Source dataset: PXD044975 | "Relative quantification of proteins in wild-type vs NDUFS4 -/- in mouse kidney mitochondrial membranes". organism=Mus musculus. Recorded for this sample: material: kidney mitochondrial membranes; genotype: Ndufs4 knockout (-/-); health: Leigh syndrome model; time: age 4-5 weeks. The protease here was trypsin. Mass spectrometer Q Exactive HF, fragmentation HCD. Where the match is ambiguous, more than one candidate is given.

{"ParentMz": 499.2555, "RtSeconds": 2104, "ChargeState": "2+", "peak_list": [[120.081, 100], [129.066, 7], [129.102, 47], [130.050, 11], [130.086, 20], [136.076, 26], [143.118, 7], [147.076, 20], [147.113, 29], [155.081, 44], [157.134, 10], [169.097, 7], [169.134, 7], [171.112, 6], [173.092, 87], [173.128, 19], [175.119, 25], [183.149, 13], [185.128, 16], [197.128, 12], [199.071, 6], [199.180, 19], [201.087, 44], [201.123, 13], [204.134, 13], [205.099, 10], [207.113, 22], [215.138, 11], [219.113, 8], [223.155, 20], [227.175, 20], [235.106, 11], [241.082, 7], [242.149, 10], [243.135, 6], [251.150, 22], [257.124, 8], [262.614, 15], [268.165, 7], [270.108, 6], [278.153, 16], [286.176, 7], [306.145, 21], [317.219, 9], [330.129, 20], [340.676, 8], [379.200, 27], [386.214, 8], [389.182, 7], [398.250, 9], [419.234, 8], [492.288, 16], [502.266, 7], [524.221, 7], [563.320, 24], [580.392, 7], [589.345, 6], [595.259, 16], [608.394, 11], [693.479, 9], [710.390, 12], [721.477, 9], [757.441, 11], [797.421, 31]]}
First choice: AESFALTMK (confident, 99%)
PTMs: none; Molecular formula: C44H72N10O14S; Precursor error: +1.4 ppm; Share of listed intensity explained: 45%; Cleavages seen: 7 of 8; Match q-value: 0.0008; Protein's organism: Mus musculus; Residues the ladder does not order: A1-E2
Explained peaks:
m/z 120.08: imm(F)
m/z 129.10: y(1)-H2O
m/z 130.09: y(1)-NH3
m/z 147.11: y(1)
m/z 173.09: a(2)
m/z 201.09: b(2)
m/z 268.17: internal ALT-H2O
m/z 270.11: b(3)-H2O
m/z 278.15: y(2)
m/z 286.18: internal ALT
m/z 306.15: internal SFA
m/z 379.20: y(3)
m/z 492.29: y(4)
m/z 563.32: y(5)
m/z 710.39: y(6)
m/z 797.42: y(7)